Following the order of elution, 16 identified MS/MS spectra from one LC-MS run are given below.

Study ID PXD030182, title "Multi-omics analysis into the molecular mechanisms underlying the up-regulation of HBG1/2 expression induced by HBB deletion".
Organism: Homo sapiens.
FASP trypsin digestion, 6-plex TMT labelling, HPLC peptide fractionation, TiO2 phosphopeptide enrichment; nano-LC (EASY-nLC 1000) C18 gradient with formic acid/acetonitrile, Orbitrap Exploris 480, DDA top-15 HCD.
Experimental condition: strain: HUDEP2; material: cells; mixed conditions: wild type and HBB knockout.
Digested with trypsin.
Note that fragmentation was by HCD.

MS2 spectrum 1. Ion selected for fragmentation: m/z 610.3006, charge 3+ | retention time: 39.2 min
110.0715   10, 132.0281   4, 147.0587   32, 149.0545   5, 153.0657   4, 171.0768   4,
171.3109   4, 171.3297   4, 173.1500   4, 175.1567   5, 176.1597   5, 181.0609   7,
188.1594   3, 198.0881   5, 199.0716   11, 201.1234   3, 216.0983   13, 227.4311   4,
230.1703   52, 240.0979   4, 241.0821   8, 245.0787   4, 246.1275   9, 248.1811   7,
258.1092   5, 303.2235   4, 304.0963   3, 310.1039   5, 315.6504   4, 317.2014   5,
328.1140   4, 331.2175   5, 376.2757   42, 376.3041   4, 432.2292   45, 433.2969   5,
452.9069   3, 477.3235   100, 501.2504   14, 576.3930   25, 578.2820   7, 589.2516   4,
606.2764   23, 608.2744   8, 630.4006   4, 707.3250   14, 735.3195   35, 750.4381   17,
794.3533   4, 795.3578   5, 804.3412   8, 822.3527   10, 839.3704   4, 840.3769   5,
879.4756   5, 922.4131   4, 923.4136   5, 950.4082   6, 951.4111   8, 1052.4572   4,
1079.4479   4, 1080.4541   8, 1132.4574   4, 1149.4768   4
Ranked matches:
#1 [+229.1629]-SDC[+71.0371]ESQEC[+71.0371]VTK[+229.1629]	90%
Peak assignments: 477.3235: y2 | 230.1703: tag ion | 432.2292: b2 | 376.2757: y1 | 735.3195: b4 | 576.3930: y3 | 606.2764: b3 | 750.4381: y4 | 707.3250: a4 | 216.0983: int SQ | 822.3527: b5 | 804.3412: b5-H2O | 578.2820: a3 | 950.4082: b6 | 879.4756: y5 | 317.2014: b1 | 258.1092: int QE | 198.0881: int SQ-H2O | 922.4131: a6 | 1079.4479: b7 | 240.0979: int QE-H2O | 794.3533: a5 | 201.1234: int VT | 304.0963: int C[+71.0371]E

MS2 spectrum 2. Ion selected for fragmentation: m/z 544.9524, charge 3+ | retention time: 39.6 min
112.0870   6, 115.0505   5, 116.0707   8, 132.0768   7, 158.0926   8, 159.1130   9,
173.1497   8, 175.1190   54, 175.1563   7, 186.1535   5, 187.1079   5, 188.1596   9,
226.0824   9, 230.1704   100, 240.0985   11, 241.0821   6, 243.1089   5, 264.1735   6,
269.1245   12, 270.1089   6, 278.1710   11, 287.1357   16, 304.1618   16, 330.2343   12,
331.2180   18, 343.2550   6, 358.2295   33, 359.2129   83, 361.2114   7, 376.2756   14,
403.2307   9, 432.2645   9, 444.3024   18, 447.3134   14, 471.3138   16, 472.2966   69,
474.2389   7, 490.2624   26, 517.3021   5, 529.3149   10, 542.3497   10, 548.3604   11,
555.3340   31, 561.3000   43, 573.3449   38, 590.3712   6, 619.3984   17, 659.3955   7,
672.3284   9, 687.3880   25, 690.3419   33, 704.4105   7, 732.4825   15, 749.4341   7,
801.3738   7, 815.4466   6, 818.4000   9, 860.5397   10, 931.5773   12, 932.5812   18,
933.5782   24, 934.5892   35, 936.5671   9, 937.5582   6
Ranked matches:
#1 [+229.1629]-ELTNQQEASVER	99%
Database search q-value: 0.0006
Peak assignments: 230.1704: tag ion | 359.2129: b1 | 472.2966: b2 | 175.1190: y1 | 561.3000: y5 | 573.3449: b3 | 690.3419: y6 | 555.3340: b3-H2O | 490.2624: y4 | 687.3880: b4 | 331.2180: a1 | 444.3024: a2 | 304.1618: y2 | 287.1357: y2-NH3 | 159.1130: int SV-CO | 672.3284: y6-H2O | 403.2307: y3 | 818.4000: y7 | 158.0926: y1-NH3 | 801.3738: y7-NH3 | 659.3955: a4 | 815.4466: b5 | 112.0870: R-NH3 immonium | 187.1079: int SV | 243.1089: int NQ

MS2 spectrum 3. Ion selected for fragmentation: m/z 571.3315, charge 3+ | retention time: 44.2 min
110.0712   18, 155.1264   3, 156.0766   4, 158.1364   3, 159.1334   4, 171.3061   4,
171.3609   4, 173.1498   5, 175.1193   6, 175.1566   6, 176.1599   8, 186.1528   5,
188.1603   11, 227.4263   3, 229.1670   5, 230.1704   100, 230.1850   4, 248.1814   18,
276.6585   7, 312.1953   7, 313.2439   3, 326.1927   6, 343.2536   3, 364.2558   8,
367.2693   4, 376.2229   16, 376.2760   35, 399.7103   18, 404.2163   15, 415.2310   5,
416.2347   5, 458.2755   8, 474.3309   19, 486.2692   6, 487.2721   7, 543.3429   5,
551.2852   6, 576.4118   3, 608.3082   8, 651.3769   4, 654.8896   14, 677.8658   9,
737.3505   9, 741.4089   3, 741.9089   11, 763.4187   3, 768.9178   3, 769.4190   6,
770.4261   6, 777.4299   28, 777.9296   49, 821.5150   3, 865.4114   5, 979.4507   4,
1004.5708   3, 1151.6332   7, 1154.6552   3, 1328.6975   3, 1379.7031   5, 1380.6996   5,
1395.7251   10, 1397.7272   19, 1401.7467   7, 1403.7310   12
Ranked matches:
#1 [+229.1629]-C[+71.0371]FGEQNK[+229.1629]K[+229.1629]	90%
Peak assignments: 230.1704: tag ion | 376.2760: y1 | 376.2229: a1 | 404.2163: b1 | 654.8896: y7²⁺ | 737.3505: b4 | 608.3082: b3 | 551.2852: b2 | 865.4114: b5 | 979.4507: b6 | 367.2693: y2²⁺

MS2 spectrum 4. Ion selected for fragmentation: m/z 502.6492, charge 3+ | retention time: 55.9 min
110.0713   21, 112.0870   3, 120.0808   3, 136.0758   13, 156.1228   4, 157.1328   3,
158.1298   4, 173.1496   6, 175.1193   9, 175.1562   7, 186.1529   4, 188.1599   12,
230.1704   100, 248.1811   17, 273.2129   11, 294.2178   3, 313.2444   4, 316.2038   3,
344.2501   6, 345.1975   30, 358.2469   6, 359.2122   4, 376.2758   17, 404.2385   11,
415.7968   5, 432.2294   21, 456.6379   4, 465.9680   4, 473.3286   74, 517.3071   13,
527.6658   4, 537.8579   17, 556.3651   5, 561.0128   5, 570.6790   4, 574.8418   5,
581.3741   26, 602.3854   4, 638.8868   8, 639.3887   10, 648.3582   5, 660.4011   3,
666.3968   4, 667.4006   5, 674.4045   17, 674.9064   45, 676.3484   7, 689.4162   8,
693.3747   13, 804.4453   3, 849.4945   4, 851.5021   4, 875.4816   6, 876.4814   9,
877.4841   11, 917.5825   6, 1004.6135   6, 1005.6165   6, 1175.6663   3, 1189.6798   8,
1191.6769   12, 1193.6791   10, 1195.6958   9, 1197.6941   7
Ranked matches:
#1 [+229.1629]-DSPFK[+229.1629]PK[+229.1629]	99%
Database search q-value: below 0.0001
Peak assignments: 230.1704: tag ion | 473.3286: y2 | 345.1975: b1 | 581.3741: y6²⁺ | 432.2294: b2 | 376.2758: y1 | 537.8579: y5²⁺ | 517.3071: b5²⁺ | 404.2385: a2 | 689.4162: int SPFK[+229.1629] | 676.3484: b4 | 415.7968: y3²⁺ | 648.3582: a4 | 602.3854: int PFK[+229.1629] | 120.0808: F immonium

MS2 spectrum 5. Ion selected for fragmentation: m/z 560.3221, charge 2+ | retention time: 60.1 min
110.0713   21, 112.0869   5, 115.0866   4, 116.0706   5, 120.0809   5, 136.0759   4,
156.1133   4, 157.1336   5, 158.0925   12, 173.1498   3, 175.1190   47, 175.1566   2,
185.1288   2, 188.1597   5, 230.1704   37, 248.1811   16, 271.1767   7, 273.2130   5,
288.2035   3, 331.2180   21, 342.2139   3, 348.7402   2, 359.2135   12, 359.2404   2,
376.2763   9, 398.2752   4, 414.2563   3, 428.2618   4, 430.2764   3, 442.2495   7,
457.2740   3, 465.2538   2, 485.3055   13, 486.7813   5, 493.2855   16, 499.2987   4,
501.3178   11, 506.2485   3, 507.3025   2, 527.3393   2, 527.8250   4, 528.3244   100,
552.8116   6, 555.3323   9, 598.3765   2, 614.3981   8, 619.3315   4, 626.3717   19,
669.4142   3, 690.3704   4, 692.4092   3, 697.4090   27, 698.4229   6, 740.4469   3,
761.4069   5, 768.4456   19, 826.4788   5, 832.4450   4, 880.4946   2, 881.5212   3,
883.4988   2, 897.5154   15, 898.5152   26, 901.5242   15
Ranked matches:
#1 [+229.1629]-EM[+15.9949]LAAALR	99%
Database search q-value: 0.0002
Peak assignments: 528.3244: prec-CH4SO²⁺ | 175.1190: y1 | 230.1704: tag ion | 697.4090: b5-CH4SO | 331.2180: a1 | 768.4456: b6-CH4SO | 626.3717: b4-CH4SO | 158.0925: y1-NH3 | 359.2135: b1 | 501.3178: y5 | 555.3323: b3-CH4SO | 614.3981: y6 | 271.1767: y2-NH3 | 442.2495: b2-CH4SO | 112.0869: R-NH3 immonium | 761.4069: b5 | 690.3704: b4 | 832.4450: b6 | 619.3315: b3 | 430.2764: y4 | 506.2485: b2 | 342.2139: y3-NH3 | 288.2035: y2 | 359.2404: y3

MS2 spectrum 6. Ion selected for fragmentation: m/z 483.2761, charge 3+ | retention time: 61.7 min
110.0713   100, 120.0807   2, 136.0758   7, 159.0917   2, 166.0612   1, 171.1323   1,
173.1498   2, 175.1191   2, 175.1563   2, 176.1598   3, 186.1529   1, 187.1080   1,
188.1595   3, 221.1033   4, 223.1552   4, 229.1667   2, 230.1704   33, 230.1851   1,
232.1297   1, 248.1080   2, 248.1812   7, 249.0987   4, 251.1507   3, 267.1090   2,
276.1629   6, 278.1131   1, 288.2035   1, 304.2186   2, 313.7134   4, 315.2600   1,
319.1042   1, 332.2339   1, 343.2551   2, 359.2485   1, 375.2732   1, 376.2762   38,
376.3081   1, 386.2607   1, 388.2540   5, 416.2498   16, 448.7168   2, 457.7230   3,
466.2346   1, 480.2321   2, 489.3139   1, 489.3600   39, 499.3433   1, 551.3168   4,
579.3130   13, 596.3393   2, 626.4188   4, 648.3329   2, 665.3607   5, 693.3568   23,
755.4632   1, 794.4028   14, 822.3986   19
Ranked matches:
#1 [+229.1629]-WYNEHLK[+229.1629]	99%
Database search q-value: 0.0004
Peak assignments: 110.0713: H immonium | 489.3600: y2 | 376.2762: y1 | 230.1704: tag ion | 693.3568: b3 | 822.3986: b4 | 416.2498: b1 | 794.4028: a4 | 579.3130: b2 | 136.0758: Y immonium | 388.2540: a1 | 665.3607: a3 | 626.4188: y3 | 551.3168: a2 | 313.7134: y3²⁺ | 223.1552: int HL-CO | 249.0987: int EH-H2O | 251.1507: int HL | 480.2321: b5²⁺ | 159.0917: W immonium | 267.1090: int EH | 755.4632: y4 | 278.1131: int YN | 359.2485: y1-NH3

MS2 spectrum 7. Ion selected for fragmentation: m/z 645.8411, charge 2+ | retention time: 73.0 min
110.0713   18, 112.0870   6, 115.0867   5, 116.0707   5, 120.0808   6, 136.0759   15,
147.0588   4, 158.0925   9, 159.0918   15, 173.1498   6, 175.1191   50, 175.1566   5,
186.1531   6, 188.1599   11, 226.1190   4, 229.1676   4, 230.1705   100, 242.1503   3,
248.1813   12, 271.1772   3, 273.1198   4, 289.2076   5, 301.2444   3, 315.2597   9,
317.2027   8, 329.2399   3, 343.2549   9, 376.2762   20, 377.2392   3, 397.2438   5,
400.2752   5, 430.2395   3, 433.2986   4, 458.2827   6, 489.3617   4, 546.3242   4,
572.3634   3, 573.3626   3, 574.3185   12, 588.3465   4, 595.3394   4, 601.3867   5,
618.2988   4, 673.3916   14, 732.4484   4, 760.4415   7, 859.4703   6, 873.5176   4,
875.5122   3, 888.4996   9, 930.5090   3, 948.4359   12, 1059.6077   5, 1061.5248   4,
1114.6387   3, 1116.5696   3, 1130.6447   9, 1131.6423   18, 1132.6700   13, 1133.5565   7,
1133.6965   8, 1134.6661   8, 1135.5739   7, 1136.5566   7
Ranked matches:
#1 [+229.1629]-IGC[+71.0371]VWAADR	90%
Peak assignments: 230.1705: tag ion | 175.1191: y1 | 159.0918: W immonium | 673.3916: b4 | 948.4359: y8 | 574.3185: b3 | 158.0925: y1-NH3 | 315.2597: a1 | 343.2549: b1 | 112.0870: R-NH3 immonium | 859.4703: b5 | 400.2752: b2 | 273.1198: y2-NH3 | 546.3242: a3 | 618.2988: y5 | 1116.5696: b8 | 930.5090: b6

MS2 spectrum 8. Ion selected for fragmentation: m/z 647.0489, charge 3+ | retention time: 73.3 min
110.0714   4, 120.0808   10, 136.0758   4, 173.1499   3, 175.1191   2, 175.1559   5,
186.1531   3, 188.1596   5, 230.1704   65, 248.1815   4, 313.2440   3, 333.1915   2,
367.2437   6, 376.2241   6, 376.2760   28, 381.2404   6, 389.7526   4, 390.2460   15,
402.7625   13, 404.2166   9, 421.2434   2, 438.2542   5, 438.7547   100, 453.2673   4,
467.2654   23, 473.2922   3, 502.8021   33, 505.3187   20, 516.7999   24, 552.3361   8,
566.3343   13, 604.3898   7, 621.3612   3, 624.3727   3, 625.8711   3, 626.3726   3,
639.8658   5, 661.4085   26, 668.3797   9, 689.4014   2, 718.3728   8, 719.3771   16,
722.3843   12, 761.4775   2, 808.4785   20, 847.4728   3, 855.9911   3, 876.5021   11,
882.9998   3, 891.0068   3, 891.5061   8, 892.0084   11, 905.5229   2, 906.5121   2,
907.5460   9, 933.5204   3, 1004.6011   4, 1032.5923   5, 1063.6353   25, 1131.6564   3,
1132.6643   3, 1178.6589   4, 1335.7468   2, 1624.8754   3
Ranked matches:
#1 [+229.1629]-C[+71.0371]K[+229.1629]DGVVFGVEK[+229.1629]	90%
Peak assignments: 438.7547: b3²⁺ | 230.1704: tag ion | 376.2760: y1 | 661.4085: y4 | 1063.6353: y8 | 516.7999: b5²⁺ | 467.2654: b4²⁺ | 505.3187: y2 | 808.4785: y5 | 566.3343: b6²⁺ | 876.5021: b3 | 120.0808: F immonium | 404.2166: b1 | 907.5460: y6 | 668.3797: b8²⁺ | 604.3898: y3 | 376.2241: a1 | 381.2404: b2²⁺ | 1032.5923: b5 | 639.8658: b7²⁺ | 1178.6589: y9 | 1004.6011: a5 | 933.5204: b4 | 1132.6643: b6 iso1 | 473.2922: int K[+229.1629]D | 1131.6564: b6 | 1335.7468: b8 | 905.5229: a4 | 761.4775: b2

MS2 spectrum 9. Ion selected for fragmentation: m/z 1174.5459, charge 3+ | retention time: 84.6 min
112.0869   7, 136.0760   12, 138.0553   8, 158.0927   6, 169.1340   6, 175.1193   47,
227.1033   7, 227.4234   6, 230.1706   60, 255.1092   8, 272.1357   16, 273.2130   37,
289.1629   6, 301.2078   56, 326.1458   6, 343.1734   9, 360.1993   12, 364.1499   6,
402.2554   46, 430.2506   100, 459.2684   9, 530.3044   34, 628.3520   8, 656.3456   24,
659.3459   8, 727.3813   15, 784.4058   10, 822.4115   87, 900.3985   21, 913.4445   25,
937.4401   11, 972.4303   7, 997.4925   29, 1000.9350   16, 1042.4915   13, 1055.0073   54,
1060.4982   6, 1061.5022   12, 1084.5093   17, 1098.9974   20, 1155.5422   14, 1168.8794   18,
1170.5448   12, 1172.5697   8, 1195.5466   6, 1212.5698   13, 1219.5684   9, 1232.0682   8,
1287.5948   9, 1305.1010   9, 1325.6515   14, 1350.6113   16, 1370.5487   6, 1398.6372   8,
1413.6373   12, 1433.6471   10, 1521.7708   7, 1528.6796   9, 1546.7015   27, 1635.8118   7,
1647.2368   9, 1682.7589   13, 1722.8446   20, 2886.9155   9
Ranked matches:
#1 [+229.1629]-AEPEAGEEQAGDDRDSGGPVLQFDYEAVANR	99%
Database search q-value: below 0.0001
Peak assignments: 430.2506: b2 | 822.4115: y7 | 230.1706: tag ion | 301.2078: b1 | 1055.0073: y19²⁺ | 175.1193: y1 | 402.2554: a2 | 273.2130: a1 | 530.3044: y5 | 997.4925: y18²⁺ | 1546.7015: y29²⁺ | 913.4445: b7 | 656.3456: b4 | 900.3985: b15²⁺ | 1098.9974: b20²⁺ | 1722.8446: y16 | 1168.8794: prec-NH3³⁺ | 1084.5093: y9 | 272.1357: y2-NH3 | 1000.9350: b18²⁺ | 1350.6113: b24²⁺ | 727.3813: b5 | 1325.6515: y11 | 1155.5422: b21²⁺ | 1042.4915: b8 | 1212.5698: y10 | 1170.5448: b9 | 136.0760: Y immonium | 360.1993: y3 | 1413.6373: b12 | 937.4401: y8 | 784.4058: b6 | 1433.6471: y27²⁺ | 1219.5684: b22²⁺ | 343.1734: y3-NH3 | 459.2684: y4 | 1305.1010: y24²⁺ | 1232.0682: y23-NH3²⁺ | 628.3520: a4 | 659.3459: y6 | 1521.7708: y13 | 112.0869: R-NH3 immonium | 1635.8118: y15 | 227.1033: int EP | 972.4303: b17²⁺ | 158.0927: y1-NH3 | 289.1629: y2 | 1195.5466: y10-NH3 | 364.1499: int YEA

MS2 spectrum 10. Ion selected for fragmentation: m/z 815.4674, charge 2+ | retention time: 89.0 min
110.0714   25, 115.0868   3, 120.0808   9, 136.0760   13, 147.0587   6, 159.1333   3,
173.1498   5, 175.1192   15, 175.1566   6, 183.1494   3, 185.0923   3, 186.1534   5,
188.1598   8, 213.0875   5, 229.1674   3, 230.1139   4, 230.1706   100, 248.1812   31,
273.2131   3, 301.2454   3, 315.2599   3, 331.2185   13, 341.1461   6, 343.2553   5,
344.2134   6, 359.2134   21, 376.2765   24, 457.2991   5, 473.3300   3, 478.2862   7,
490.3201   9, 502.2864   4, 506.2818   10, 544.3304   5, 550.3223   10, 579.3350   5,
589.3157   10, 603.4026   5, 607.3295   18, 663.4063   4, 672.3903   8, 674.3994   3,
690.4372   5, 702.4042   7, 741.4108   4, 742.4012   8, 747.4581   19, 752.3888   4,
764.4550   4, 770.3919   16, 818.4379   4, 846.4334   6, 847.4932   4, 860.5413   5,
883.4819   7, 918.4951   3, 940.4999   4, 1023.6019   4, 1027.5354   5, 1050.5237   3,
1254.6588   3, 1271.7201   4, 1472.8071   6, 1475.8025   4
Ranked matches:
#1 [+229.1629]-EFTYIGSLNK[+229.1629]	99%
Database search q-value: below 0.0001
Peak assignments: 230.1706: tag ion | 376.2765: y1 | 359.2134: b1 | 747.4581: y5 | 607.3295: b3 | 770.3919: b4 | 331.2185: a1 | 136.0760: Y immonium | 506.2818: b2 | 589.3157: b3-H2O | 490.3201: y2 | 120.0808: F immonium | 742.4012: a4 | 883.4819: b5 | 478.2862: a2 | 579.3350: a3 | 860.5413: y6 | 1027.5354: b7 | 690.4372: y4 | 603.4026: y3 | 1023.6019: y7 | 1271.7201: y9 | 752.3888: b4-H2O | 940.4999: b6 | 1254.6588: b9

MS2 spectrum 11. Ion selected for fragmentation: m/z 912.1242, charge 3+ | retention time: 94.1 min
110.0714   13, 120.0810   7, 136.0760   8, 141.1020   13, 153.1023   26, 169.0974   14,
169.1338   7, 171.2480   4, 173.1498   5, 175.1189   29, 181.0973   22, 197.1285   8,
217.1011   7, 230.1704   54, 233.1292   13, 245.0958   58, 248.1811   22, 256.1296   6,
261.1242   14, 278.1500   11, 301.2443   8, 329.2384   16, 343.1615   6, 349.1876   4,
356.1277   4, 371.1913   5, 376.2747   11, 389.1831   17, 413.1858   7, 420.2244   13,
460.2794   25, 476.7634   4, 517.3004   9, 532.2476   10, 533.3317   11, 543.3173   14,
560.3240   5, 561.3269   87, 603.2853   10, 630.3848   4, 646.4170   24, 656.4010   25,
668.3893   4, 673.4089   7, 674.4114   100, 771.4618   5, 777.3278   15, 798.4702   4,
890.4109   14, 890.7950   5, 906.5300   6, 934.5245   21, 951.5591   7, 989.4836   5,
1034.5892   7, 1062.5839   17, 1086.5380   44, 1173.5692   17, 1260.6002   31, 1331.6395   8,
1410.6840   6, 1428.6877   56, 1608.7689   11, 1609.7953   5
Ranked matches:
#1 [+229.1629]-VMTIPYQPM[+15.9949]PASSPVIC[+71.0371]AGGQDR	90%
Peak assignments: 674.4114: b4 | 561.3269: b3 | 245.0958: int PM[+15.9949] | 1428.6877: y14 | 230.1704: tag ion | 1086.5380: y10 | 1260.6002: y12 | 175.1189: y1 | 656.4010: b4-H2O | 460.2794: b2 | 646.4170: a4 | 934.5245: b6 | 389.1831: int PYQ | 1062.5839: b7 | 1173.5692: y11 | 329.2384: b1 | 777.3278: y7 | 261.1242: int PY | 543.3173: b3-H2O | 890.4109: y8 | 169.0974: int PA | 233.1292: int PY-CO | 141.1020: int PA-CO | 533.3317: a3 | 532.2476: y5 | 603.2853: y6 | 301.2443: a1 | 136.0760: Y immonium | 1331.6395: y13 | 197.1285: int PV | 217.1011: int PM[+15.9949]-CO | 169.1338: int PV-CO | 1034.5892: a7 | 413.1858: int PM[+15.9949]PA | 906.5300: a6 | 256.1296: int PAS | 343.1615: int PASS | 1410.6840: y14-H2O | 371.1913: int SSPV | 989.4836: y9 | 890.7950: prec-CH4SO³⁺ | 771.4618: b5

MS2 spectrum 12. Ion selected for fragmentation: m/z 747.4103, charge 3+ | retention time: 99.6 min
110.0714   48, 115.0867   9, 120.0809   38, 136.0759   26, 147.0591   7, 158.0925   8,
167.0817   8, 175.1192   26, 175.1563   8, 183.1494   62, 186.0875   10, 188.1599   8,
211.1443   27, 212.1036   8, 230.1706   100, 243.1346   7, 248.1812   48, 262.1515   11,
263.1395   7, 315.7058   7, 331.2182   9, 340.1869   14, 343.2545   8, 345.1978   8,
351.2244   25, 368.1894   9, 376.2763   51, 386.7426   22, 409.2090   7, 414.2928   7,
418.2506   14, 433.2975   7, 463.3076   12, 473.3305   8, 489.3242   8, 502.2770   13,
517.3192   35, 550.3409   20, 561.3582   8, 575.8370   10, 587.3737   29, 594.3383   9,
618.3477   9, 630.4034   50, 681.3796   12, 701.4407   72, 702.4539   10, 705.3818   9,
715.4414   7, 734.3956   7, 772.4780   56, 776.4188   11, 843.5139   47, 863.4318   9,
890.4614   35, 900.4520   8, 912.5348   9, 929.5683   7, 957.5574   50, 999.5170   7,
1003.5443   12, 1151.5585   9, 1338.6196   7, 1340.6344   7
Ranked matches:
#1 [+229.1629]-C[+71.0371]TLSANLVASGELMSSK[+229.1629]	90%
Peak assignments: 230.1706: tag ion | 376.2763: y1 | 890.4614: b6 | 550.3409: y3 | 1003.5443: b7 | 463.3076: y2 | 681.3796: y4 | 776.4188: b5 | 705.3818: b4 | 618.3477: b3

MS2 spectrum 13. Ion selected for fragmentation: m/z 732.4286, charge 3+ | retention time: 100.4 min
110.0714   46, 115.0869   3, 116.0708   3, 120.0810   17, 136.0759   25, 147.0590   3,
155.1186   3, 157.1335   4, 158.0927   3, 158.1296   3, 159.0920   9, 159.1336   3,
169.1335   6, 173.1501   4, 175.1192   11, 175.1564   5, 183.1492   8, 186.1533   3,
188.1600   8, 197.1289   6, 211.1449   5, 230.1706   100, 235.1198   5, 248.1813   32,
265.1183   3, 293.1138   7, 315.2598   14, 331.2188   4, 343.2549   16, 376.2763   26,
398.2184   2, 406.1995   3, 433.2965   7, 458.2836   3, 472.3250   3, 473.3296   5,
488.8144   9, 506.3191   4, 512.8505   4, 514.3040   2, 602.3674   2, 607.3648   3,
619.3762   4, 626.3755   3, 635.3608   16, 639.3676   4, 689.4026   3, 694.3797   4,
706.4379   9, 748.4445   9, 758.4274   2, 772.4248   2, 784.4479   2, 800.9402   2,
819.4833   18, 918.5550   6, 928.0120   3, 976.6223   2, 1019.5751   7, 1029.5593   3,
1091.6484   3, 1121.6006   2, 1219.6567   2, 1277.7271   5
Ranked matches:
#1 [+229.1629]-IYELAVWDENK[+229.1629]K[+229.1629]	99%
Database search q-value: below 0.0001
Peak assignments: 230.1706: tag ion | 376.2763: y1 | 136.0759: Y immonium | 819.4833: b5 | 635.3608: b3 | 343.2549: b1 | 315.2598: a1 | 748.4445: b4 | 159.0920: W immonium | 488.8144: y4²⁺ | 918.5550: b6 | 1277.7271: y6 | 639.3676: y6²⁺ | 506.3191: b2 | 1091.6484: y5 | 406.1995: int YEL | 607.3648: a3 | 976.6223: y4 | 1219.6567: b8

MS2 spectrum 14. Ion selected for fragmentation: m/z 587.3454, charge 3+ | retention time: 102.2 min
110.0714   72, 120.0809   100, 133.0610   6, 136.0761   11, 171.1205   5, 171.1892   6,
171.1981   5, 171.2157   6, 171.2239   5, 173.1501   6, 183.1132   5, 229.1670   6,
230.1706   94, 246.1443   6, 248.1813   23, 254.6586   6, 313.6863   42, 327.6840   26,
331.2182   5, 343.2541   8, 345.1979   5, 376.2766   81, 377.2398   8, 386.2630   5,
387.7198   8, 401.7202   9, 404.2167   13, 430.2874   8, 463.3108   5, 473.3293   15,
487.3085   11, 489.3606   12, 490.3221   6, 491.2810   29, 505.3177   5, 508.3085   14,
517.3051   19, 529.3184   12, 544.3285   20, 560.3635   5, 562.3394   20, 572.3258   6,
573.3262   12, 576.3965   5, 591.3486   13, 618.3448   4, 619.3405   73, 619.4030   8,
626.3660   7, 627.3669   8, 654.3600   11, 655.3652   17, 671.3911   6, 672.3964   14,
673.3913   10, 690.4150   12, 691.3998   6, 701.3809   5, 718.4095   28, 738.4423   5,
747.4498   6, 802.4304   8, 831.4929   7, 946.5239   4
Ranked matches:
#1 [+229.1629]-C[+71.0371]LHFLVEELK[+229.1629]	90%
Peak assignments: 120.0809: F immonium | 230.1706: tag ion | 376.2766: y1 | 110.0714: H immonium | 327.6840: b3²⁺ | 517.3051: b2 | 404.2167: b1 | 489.3606: y2 | 654.3600: b3 | 626.3660: a3 | 747.4498: y4

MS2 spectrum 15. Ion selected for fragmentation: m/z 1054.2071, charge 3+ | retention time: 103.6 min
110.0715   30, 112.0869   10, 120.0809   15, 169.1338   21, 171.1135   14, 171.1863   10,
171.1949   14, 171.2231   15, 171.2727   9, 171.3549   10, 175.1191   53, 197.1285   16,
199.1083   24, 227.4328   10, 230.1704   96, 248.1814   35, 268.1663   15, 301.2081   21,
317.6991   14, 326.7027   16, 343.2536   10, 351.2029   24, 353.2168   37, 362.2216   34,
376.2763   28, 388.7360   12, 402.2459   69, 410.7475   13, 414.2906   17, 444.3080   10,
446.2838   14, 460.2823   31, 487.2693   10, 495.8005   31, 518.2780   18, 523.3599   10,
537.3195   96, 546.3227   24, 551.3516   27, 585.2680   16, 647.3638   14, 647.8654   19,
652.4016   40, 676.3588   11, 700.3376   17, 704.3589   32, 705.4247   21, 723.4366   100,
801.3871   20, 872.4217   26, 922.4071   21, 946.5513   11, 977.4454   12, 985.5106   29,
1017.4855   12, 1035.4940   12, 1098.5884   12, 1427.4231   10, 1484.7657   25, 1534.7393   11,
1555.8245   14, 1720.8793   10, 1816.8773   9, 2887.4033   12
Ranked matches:
#1 [+229.1629]-AIHTAPVATM[+15.9949]AFDPTSTLLATGGC[+71.0371]DGAVR	85%
Peak assignments: 723.4366: b5 | 537.3195: b9-H2O²⁺ | 230.1704: tag ion | 402.2459: y4 | 175.1191: y1 | 652.4016: b4 | 353.2168: b5-H2O²⁺ | 362.2216: b5²⁺ | 495.8005: b8²⁺ | 460.2823: b7²⁺ | 110.0715: H immonium | 551.3516: b3 | 199.1083: int PT | 546.3227: b9²⁺ | 705.4247: b5-H2O | 169.1338: int PV-CO | 301.2081: b1 | 414.2906: b2 | 326.7027: b4²⁺ | 197.1285: int PV | 268.1663: int APV | 120.0809: F immonium | 317.6991: b4-H2O²⁺ | 171.1135: int VA | 410.7475: b6²⁺ | 977.4454: y10 | 1035.4940: y20²⁺ | 2887.4033: b27 | 523.3599: a3 | 112.0869: R-NH3 immonium

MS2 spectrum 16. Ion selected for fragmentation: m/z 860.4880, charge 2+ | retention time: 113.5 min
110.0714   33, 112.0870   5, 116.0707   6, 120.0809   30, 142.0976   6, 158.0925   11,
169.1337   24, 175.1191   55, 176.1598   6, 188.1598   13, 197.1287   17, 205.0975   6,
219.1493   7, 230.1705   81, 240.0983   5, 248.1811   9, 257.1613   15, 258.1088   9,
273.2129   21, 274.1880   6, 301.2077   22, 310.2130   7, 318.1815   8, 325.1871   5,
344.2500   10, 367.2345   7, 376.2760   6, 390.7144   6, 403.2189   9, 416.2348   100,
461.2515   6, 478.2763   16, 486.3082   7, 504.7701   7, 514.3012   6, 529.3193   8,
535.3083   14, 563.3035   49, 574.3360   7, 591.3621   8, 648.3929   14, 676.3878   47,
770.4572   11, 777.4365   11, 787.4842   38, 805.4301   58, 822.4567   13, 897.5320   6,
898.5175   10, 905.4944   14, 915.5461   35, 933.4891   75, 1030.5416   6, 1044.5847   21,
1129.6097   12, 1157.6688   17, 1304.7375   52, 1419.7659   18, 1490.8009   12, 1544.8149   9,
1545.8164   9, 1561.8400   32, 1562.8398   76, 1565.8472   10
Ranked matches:
#1 [+229.1629]-ADFLEQPVLGFVR	99%
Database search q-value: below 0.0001
Peak assignments: 416.2348: b2 | 230.1705: tag ion | 933.4891: b6 | 805.4301: b5 | 175.1191: y1 | 1304.7375: y11 | 563.3035: b3 | 676.3878: b4 | 787.4842: y7 | 915.5461: y8 | 120.0809: F immonium | 169.1337: int PV-CO | 301.2077: b1 | 1044.5847: y9 | 273.2129: a1 | 1419.7659: y12 | 1157.6688: y10 | 197.1287: int PV | 478.2763: y4 | 257.1613: y2-NH3 | 535.3083: a3 | 905.4944: a6 | 648.3929: a4 | 1129.6097: b8 | 777.4365: a5 | 770.4572: y7-NH3 | 158.0925: y1-NH3 | 898.5175: y8-NH3 | 258.1088: int EQ | 591.3621: y5 | 318.1815: int LGF | 367.2345: int PVLG | 574.3360: y5-NH3 | 310.2130: int PVL | 274.1880: y2 | 461.2515: y4-NH3 | 514.3012: int PVLGF | 1030.5416: b7 | 205.0975: int GF | 112.0870: R-NH3 immonium | 325.1871: int QPV | 240.0983: int EQ-H2O